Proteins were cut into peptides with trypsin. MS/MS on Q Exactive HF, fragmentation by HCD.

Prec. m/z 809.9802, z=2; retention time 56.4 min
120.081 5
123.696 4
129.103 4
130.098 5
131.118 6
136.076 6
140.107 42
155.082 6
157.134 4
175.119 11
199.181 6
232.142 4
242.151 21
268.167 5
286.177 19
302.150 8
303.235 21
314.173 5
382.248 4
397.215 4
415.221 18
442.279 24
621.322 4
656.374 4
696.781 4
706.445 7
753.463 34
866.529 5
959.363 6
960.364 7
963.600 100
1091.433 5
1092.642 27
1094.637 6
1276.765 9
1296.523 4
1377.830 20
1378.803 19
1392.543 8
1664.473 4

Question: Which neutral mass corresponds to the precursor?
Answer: Mass (neutral) 1617.946 Da, computed as (m/z − 1.00728) × 2.

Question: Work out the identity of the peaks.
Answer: 175.119 [y1 +R], 232.142 [y2 +G], 442.279 [y4 +PL], 753.463 [y7 +PTL], 963.600 [y9 +PL], 1092.642 [y10 +E], 1276.765 [y11 +K(+56.03)], 242.151 [b2 +IQ], 268.167 [PLG internal], 286.177 [TK(+56.03) internal], 314.173 [K(+56.03)E internal], 415.221 [TK(+56.03)E internal]

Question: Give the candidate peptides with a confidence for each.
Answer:
1) IQTK(+56.03)EPLPTLPLGR (0.90)

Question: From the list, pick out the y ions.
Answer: y1, y2, y4, y7, y9, y10 and y11.

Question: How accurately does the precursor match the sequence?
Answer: Against the calculated m/z of 809.9800, the error is +0.3 ppm.

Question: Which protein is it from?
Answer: Serine protease HTRA2, mitochondrial (HTRA2, O43464), residues 234 to 247.